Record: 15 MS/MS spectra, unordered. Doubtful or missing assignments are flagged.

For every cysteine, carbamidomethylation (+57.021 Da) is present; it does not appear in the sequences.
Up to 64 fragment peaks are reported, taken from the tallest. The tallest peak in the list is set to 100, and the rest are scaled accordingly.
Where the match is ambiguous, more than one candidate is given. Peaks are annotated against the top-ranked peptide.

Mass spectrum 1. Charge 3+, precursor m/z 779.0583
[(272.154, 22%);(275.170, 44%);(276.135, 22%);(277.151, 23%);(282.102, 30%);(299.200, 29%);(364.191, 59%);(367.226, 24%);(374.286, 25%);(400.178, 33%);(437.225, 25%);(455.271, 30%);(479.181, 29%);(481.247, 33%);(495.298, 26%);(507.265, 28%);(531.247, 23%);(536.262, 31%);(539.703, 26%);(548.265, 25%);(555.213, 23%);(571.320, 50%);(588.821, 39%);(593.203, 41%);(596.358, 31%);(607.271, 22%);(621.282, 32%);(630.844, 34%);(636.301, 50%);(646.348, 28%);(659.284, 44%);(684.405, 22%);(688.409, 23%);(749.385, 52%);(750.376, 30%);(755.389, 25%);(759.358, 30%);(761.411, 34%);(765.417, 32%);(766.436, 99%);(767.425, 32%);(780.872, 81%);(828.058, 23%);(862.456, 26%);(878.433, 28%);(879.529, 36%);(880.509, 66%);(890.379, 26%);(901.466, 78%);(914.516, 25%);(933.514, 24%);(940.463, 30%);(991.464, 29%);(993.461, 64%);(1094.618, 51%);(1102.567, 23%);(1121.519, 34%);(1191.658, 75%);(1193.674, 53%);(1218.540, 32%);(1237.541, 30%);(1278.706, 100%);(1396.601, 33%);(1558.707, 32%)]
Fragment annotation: y9 = 993.461, y7 = 749.385, y6 = 636.301, y3 = 275.170, y10 = 1121.519, y15-H2O = 1558.707, y11-NH3 = 1218.540, y8 = 878.433, y5 = 507.265, b7-H2O = 684.405
Peptide: GITIFAVGVGNANQDELETMAGK (prob. 90%)

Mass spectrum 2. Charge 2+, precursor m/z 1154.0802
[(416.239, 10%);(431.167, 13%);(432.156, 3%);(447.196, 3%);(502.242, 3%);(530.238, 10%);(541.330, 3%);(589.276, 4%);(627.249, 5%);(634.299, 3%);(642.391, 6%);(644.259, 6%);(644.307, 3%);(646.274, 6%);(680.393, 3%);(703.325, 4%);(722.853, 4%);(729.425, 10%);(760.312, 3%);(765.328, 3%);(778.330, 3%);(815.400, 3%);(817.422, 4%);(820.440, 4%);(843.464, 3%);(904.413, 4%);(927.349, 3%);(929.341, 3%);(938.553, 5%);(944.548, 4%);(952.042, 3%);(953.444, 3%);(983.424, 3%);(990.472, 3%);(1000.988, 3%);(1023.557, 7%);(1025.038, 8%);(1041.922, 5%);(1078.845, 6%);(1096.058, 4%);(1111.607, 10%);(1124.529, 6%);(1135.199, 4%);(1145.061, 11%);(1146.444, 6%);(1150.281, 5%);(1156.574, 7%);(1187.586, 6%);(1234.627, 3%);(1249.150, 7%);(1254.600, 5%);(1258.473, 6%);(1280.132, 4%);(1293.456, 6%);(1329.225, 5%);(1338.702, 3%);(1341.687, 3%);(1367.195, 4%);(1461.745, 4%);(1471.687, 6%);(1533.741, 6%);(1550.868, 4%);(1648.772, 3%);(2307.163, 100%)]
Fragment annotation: b4 = 431.167, p-H2O++ = 1145.061, b5 = 530.238, y7 = 729.425, y9 = 1023.557, y6 = 642.391, b6-NH3 = 627.249, a5 = 502.242, y12 = 1338.702
Peptide: CVGNVNDPIDLSFFSLIGSPR (prob. 90%)

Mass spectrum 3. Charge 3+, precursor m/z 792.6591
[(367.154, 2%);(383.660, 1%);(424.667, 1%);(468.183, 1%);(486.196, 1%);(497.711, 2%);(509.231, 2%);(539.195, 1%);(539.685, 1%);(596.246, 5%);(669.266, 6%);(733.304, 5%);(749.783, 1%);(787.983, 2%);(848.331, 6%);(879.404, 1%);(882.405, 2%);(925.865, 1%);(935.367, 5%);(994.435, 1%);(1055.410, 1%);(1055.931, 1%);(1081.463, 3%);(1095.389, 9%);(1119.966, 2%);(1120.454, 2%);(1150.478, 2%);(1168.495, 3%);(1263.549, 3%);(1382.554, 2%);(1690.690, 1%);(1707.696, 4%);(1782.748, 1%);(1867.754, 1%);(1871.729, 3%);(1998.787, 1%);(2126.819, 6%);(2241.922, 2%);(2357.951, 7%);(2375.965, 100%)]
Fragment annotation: p = 2375.965, y9 = 1095.389, y7 = 848.331, b5 = 669.266, y5 = 596.246, y8 = 935.367, y6 = 733.304, y15 = 1707.696, b10 = 1168.495, b9 = 1081.463, b11-H2O = 1263.549, y12 = 1382.554, y6++ = 367.154, b4 = 509.231, b10-H2O = 1150.478, b8++ = 497.711, y19++ = 1119.966, y7++ = 424.667, b7 = 879.404, b8 = 994.435, b16 = 1867.754, y9-NH3++ = 539.685, y15-NH3 = 1690.690, b6++ = 383.660, y9-H2O++ = 539.195, y8++ = 468.183, y16-NH3++ = 925.865
Peptide: HLEECPLDSSLCSDHSCSSR (prob. 99%)

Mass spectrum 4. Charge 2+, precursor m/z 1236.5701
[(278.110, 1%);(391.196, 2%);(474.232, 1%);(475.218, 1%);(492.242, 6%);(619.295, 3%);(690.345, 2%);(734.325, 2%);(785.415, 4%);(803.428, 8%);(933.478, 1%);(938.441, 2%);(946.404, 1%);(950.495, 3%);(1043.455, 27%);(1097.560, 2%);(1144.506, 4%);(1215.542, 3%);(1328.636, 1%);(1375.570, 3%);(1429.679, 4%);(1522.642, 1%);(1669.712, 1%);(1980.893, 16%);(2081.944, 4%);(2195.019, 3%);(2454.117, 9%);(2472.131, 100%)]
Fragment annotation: p = 2472.131, y9 = 1043.455, y17 = 1980.893, b7 = 803.428, b4 = 492.242, b12 = 1429.679, b7-H2O = 785.415, y10 = 1144.506, y18 = 2081.944, y12 = 1375.570, y5 = 619.295, b8 = 950.495, y19 = 2195.019, y11 = 1215.542, b3 = 391.196, y6 = 734.325, b9 = 1097.560, b6 = 690.345, y8 = 946.404, y14 = 1669.712, b4-H2O = 474.232, y13 = 1522.642, b8-NH3 = 933.478, b2 = 278.110, b11 = 1328.636, b4-NH3 = 475.218
Peptide: YNLTPTIFFCATPPDDGNLCR (prob. 99%)

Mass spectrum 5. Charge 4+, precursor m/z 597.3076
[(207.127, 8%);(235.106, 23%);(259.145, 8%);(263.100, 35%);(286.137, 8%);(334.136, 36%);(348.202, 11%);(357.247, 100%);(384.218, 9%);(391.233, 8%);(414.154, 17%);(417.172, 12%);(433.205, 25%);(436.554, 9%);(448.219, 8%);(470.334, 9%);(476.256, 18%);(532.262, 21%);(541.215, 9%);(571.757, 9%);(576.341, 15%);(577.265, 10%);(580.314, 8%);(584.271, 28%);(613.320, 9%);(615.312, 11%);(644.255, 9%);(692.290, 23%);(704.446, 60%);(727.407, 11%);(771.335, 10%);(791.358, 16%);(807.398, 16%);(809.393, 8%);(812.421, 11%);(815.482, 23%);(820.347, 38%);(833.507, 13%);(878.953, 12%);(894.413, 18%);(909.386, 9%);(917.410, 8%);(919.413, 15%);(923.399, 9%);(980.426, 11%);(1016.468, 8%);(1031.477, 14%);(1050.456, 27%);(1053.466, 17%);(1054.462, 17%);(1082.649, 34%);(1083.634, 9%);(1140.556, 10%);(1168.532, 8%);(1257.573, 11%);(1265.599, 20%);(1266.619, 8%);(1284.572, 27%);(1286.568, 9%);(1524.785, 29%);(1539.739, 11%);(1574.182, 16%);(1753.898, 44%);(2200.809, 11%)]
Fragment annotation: y3 = 357.247, y6 = 704.446, y15 = 1753.898, y9 = 1082.649, internal VFDA = 433.205, y7-NH3 = 815.482, b6-H2O = 615.312, internal PHL = 348.202, b12-H2O = 1286.568, y4 = 470.334
Peptide: TVFDAVMVCSGHHIQPHLPLK (prob. 90%)

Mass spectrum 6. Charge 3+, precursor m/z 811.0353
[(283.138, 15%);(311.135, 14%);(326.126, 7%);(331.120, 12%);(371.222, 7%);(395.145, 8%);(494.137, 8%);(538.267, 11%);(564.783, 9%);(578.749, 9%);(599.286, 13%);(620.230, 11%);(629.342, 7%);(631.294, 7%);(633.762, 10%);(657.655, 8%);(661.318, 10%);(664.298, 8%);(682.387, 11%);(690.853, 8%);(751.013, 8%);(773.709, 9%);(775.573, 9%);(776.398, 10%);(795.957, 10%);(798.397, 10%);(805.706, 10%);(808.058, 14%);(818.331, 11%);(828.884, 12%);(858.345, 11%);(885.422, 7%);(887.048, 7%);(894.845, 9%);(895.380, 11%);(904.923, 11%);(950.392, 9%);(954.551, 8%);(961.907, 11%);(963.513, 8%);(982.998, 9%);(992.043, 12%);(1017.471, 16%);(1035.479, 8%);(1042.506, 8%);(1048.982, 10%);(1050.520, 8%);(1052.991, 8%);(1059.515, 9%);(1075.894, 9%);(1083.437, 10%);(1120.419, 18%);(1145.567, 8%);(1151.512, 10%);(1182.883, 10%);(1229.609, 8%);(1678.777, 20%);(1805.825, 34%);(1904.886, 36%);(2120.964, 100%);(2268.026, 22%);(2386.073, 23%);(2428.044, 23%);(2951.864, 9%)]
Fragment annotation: y18 = 2120.964, y16 = 1904.886, y15 = 1805.825, y19 = 2268.026, y17++ = 1017.471, b2 = 311.135
Peptide: YFSEVQDSNSFWHSGVVWEK (prob. 90%)

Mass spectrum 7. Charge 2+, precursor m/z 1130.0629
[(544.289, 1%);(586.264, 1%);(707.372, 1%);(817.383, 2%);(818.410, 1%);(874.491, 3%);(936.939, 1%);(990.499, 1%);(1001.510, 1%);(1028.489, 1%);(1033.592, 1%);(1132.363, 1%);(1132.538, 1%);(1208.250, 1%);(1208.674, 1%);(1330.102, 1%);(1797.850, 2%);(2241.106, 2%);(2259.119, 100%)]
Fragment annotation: p = 2259.119, y8 = 874.491, y10-NH3 = 1132.538, b6-H2O = 707.372, y17-NH3++ = 990.499, b17++ = 1028.489
Peptide: VYSIYVHTFCDPLFEAIGK (prob. 60%); else anything else (prob. 40%)

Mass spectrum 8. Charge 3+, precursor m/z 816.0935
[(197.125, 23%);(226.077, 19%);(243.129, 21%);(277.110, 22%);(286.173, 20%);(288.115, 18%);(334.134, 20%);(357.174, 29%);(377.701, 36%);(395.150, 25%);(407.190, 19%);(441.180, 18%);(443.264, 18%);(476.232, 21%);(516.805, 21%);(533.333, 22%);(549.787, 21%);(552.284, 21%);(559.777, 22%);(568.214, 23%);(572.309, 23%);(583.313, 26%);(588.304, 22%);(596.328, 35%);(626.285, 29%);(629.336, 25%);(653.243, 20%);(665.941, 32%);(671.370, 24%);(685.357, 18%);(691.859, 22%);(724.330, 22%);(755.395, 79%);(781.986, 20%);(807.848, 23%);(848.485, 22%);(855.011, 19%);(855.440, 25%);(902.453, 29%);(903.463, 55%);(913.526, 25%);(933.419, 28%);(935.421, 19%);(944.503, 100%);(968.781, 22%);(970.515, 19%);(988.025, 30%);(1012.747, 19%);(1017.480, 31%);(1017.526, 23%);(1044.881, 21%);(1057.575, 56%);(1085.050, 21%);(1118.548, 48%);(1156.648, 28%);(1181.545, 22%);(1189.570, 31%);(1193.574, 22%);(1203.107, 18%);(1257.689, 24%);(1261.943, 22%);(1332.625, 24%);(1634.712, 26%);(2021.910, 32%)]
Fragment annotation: b8 = 944.503, y7 = 755.395, b9 = 1057.575, y10 = 1118.548, y9 = 1017.480, y11 = 1189.570, y8 = 902.453, b10 = 1156.648, b11 = 1257.689, y10++ = 559.777, internal ATD = 288.115
Peptide: IKAEPLYELVTATDFAYSSTVK (prob. 90%)

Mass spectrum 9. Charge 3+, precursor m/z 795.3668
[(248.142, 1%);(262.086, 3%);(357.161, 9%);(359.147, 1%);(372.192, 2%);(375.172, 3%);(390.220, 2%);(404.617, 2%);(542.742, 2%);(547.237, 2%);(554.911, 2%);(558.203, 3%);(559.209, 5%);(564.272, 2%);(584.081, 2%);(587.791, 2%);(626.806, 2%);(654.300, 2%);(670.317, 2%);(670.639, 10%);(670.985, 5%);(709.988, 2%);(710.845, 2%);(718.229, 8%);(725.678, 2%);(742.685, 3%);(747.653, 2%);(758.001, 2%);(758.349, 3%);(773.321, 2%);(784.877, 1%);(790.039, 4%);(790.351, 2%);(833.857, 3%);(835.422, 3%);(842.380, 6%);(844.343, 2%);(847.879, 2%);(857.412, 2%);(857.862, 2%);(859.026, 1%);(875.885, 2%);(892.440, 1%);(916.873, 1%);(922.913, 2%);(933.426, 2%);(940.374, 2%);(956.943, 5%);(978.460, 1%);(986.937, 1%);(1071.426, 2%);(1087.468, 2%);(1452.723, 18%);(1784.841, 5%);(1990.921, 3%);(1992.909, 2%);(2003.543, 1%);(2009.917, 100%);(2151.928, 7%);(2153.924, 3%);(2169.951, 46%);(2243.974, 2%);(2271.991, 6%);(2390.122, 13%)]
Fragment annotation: y18 = 2009.917, y19 = 2169.951, y13 = 1452.723, b3-H2O = 357.161, y19-H2O = 2151.928, y17++ = 956.943, internal TC = 262.086, internal PETDD = 558.203, b3 = 375.172, y7 = 857.412, y3-NH3 = 372.192, y18-NH3 = 1992.909
Peptide: LTCPETDDPVRGADGTFYQNK (prob. 90%)

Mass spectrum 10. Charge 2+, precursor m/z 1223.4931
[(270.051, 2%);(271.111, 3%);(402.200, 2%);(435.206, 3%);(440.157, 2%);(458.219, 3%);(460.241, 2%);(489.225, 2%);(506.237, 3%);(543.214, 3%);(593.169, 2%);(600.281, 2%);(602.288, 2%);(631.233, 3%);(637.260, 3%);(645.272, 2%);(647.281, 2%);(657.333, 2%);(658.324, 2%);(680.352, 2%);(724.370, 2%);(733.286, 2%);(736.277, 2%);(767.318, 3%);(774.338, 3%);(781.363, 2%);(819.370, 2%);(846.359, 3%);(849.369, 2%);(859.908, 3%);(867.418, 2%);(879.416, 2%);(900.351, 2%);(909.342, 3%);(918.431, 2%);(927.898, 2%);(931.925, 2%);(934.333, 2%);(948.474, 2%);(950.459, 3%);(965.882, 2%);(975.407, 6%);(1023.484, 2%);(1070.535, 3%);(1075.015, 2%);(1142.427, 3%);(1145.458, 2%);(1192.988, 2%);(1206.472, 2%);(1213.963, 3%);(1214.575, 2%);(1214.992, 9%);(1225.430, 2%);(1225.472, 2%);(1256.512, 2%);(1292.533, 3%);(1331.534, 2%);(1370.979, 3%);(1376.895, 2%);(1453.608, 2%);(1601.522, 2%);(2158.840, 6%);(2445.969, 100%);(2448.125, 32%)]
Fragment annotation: p = 2445.969, p-NH3++ = 1214.992, y19 = 2158.840, b9 = 975.407, b8 = 846.359, y4 = 506.237, y3 = 435.206, b7 = 733.286, y13++ = 736.277, y17++ = 965.882
Peptide: GTELDCGIETDSGTDEEMACQK (prob. 90%)

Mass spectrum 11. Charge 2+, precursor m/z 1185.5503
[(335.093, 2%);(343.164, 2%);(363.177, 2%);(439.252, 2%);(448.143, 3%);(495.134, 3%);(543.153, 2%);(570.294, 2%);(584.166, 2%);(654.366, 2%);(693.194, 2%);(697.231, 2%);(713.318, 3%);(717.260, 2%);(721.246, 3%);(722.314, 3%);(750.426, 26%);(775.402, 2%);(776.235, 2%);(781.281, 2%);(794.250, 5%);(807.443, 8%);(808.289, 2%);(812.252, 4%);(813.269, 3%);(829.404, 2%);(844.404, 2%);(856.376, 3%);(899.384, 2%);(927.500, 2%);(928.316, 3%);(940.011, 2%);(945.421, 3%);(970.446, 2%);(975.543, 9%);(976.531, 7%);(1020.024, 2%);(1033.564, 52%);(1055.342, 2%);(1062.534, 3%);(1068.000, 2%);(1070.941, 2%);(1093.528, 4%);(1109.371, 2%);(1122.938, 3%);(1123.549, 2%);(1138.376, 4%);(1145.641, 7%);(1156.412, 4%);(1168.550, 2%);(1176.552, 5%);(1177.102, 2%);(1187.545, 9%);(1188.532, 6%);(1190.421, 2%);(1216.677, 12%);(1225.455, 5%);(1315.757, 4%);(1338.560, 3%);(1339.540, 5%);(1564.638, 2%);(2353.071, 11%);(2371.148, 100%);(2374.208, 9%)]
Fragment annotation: y8 = 750.426, y14 = 1216.677, y11 = 975.543, y9 = 807.443, y13 = 1145.641, b7-H2O = 794.250, p-H2O++ = 1176.552, b11 = 1225.455, y15 = 1315.757, b7 = 812.252, b4 = 495.134, internal NEV = 343.164, b6-H2O = 693.194, b9 = 1055.342
Peptide: SCSCSETNEVALGPAGPPGGPGLR (prob. 90%)

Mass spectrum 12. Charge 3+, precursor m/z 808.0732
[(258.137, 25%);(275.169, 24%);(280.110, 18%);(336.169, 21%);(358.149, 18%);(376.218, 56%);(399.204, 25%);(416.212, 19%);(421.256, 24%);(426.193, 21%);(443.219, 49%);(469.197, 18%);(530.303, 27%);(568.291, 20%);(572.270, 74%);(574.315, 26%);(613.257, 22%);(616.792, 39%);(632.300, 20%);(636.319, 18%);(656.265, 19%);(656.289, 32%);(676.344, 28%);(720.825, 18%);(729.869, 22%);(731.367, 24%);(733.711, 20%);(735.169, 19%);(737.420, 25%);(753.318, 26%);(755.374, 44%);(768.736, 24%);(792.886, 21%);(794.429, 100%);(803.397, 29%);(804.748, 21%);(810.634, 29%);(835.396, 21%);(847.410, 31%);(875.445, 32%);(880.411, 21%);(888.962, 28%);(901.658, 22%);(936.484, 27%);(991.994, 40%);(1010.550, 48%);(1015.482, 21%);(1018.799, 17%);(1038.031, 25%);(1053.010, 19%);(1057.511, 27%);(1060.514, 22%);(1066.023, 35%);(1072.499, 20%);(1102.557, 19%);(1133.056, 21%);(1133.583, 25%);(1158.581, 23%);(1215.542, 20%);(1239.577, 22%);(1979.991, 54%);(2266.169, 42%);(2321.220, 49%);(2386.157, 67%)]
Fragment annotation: y7 = 794.429, b6 = 572.270, y3 = 376.218, y16 = 1979.991, b5 = 443.219, b19-NH3++ = 1066.023, y14++ = 875.445, b7-NH3 = 656.289, b12++ = 676.344, y17-H2O++ = 1038.031, y6 = 737.420, y2 = 275.169, y12++ = 729.869, b5-NH3 = 426.193, b18-NH3++ = 1015.482
Peptide: ASGNLETKYKVCNYGLTFTQK (prob. 90%)

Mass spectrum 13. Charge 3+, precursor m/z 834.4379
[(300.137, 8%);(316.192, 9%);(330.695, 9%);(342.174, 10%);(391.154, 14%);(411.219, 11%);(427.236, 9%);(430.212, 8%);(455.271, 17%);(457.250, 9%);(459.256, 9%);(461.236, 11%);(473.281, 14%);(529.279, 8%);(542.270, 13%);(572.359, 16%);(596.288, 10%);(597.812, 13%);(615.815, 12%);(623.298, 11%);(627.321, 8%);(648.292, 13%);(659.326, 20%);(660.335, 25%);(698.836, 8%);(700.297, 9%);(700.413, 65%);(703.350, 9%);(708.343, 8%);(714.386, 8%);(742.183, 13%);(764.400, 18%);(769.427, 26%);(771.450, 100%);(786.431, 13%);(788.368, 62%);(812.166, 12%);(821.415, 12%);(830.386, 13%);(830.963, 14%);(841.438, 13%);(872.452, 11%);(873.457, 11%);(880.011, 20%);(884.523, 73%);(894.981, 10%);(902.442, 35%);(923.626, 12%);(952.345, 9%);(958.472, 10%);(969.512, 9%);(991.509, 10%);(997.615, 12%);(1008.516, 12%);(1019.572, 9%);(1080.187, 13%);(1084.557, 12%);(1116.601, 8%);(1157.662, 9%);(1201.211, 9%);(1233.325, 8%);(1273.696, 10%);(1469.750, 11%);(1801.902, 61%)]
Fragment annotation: y7 = 771.450, y8 = 884.523, y6 = 700.413, b7 = 788.368, b16 = 1801.902, b6 = 659.326, y4-H2O = 455.271, y5 = 572.359, y4 = 473.281, y9 = 997.615, y13-H2O = 1469.750, y10 = 1157.662, internal MPA = 300.137
Peptide: VMPALM[Oxidation]EIIQSDCILAQVQAVR (prob. 60%); else VM[Oxidation]PALMEIIQSDCILAQVQAVR (prob. 30%)
The doubt is over which residue is modified.

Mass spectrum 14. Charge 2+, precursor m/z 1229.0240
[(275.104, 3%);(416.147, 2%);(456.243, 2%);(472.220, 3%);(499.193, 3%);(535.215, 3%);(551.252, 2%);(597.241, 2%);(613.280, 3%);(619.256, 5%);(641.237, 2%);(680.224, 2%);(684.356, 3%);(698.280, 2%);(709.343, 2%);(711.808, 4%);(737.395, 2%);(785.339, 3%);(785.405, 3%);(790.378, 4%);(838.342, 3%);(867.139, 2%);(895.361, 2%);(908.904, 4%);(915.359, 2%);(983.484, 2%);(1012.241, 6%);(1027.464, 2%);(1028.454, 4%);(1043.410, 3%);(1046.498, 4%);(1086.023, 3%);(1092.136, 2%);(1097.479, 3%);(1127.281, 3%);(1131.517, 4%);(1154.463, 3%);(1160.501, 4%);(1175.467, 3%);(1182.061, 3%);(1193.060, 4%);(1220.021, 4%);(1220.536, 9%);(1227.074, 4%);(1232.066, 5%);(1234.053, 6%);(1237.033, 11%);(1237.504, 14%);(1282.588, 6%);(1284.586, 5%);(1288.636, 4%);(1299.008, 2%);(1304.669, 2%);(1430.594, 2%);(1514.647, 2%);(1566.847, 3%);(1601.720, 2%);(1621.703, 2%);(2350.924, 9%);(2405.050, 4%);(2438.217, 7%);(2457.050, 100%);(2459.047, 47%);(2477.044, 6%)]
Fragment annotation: p = 2457.050, y12 = 1282.588, p-H2O++ = 1220.021, y18++ = 908.904, b2-NH3 = 275.104, b11 = 1175.467, b8-H2O = 838.342, b10-NH3 = 1043.410, y15 = 1601.720, y5 = 709.343, b9-H2O = 895.361, y9 = 1027.464, b6 = 698.280, b14 = 1430.594
Peptide: QYDAYGSAGFDPGTSSSGQGYWR (prob. 90%)

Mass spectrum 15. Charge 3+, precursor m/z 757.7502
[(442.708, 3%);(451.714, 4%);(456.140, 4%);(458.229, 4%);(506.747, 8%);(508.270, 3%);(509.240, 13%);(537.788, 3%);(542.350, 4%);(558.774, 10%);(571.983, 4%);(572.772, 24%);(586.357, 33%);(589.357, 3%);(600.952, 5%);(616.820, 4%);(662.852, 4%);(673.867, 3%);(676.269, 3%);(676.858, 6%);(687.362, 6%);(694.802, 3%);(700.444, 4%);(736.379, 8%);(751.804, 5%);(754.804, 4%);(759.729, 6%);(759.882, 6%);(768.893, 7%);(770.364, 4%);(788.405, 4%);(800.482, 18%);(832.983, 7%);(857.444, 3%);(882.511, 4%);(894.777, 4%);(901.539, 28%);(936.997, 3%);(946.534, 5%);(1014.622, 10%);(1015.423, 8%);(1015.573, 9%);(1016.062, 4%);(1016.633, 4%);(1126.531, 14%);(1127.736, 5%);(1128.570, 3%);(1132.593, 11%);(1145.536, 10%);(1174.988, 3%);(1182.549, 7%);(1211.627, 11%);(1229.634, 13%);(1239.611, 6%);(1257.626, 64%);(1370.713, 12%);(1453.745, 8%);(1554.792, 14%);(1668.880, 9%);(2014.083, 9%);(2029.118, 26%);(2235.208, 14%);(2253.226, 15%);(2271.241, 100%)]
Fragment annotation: p = 2271.241, b11 = 1257.626, y6 = 586.357, y9 = 901.539, y19 = 2029.118, b10++ = 572.772, y8 = 800.482, b10-H2O = 1126.531, b14-H2O = 1554.792, a11 = 1229.634, b4 = 509.240, b12 = 1370.713, y10 = 1014.622, b15-NH3 = 1668.880, b9-H2O++ = 506.747, b13++ = 736.379, b13-H2O = 1453.745, b11-H2O = 1239.611, b12-H2O++ = 676.858, y18++ = 946.534
Peptide: ELHEVGLHDNLLTTIPASIAK (prob. 90%)

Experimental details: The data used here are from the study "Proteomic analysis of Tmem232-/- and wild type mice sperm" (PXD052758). Species: Mus musculus. Protease for the digest: trypsin. Which instrument? timsTOF Pro. The peak lists were processed by MaxQuant, which moves fragments of known charge to their 1+ m/z.